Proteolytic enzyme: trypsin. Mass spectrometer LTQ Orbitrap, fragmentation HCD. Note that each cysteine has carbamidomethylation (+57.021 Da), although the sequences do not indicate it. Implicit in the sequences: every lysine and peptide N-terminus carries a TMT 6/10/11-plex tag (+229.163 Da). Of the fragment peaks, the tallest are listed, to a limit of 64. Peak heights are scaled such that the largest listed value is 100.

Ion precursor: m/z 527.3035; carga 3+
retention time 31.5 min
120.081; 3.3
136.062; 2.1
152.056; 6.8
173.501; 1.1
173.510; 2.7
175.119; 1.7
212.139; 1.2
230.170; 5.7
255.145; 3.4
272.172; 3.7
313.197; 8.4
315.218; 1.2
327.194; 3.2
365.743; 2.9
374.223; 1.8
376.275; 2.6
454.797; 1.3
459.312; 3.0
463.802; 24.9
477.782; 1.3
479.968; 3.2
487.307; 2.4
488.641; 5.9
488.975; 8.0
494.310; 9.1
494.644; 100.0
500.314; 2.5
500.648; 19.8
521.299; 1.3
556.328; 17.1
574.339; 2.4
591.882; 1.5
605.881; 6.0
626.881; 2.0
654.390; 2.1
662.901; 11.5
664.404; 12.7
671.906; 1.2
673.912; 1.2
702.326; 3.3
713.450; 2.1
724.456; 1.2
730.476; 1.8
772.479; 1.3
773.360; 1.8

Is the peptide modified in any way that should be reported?
Yes, specifically phosphorylation on S4.

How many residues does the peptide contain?
10 residues long.

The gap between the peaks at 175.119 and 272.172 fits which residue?
The gap equals 97.053 and corresponds to proline (P), which has a residue mass of 97.053.

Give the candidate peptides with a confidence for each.
GSLS(+79.97)PVTKPR
Confidence: 0.99
Runners-up: -

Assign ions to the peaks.
175.119,y1
272.172,y2
315.218,y3^2
730.476,y4
365.743,y4^2
463.802,y6^2
374.223,b2
487.307,b3
255.145,y2-NH3
713.450,y4-NH3
454.797,y6-H2O^2
556.328,b4-H3PO4
605.881,b8-H3PO4^2
459.312,a3
494.644,p-H3PO4^3
521.299,p-H2O^3
230.170,tag ion